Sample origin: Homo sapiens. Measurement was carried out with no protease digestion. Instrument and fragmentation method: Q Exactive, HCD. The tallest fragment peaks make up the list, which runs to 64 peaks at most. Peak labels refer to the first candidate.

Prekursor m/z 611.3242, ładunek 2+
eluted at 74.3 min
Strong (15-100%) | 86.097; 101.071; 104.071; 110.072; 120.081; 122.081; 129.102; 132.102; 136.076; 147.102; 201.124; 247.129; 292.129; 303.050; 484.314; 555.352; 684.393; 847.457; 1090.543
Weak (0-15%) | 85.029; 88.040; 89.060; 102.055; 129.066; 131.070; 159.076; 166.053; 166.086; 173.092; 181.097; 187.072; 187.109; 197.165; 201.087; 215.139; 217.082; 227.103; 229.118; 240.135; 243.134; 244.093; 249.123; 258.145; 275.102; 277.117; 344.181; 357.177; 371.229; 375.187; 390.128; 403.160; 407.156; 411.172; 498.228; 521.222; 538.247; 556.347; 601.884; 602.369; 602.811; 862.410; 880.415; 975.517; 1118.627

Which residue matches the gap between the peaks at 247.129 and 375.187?
The gap amounts to 128.058; the matching residue is glutamine (Q) at residue mass 128.059.

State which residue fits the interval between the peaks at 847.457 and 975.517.
Observed 128.060, residue mass 128.059, matched to glutamine (Q).

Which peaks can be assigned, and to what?
132.102 is y1 +L | 247.129 is y2 +D | 375.187 is y3 +Q | 538.247 is y4 +Y | 258.145 is b2 +KE | 371.229 is b3 +L | 484.314 is b4 +L | 555.352 is b5 +A | 684.393 is b6 +E | 847.457 is b7 +Y | 975.517 is b8 +Q | 1090.543 is b9 +D | 229.118 is y2-H2O | 357.177 is y3-H2O | 521.222 is y4-NH3 | 240.135 is b2-H2O | 602.811 is parent-NH3^2 | 173.092 is int(AE-CO) | 201.087 is int(AE) | 215.139 is int(EL-CO) | 243.134 is int(EL) | 244.093 is int(QD) | 292.129 is int(YQ) | 407.156 is int(YQD) | 86.097 is imm. L/I | 88.040 is imm. D | 101.071 is imm. Q | 102.055 is imm. E | 136.076 is imm. Y

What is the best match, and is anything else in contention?
  KELLAEYQDL 99%

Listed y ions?
y1, y2, y3 and y4.

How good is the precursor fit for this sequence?
Calculation gives m/z 611.3217, hence an error of +4.1 ppm.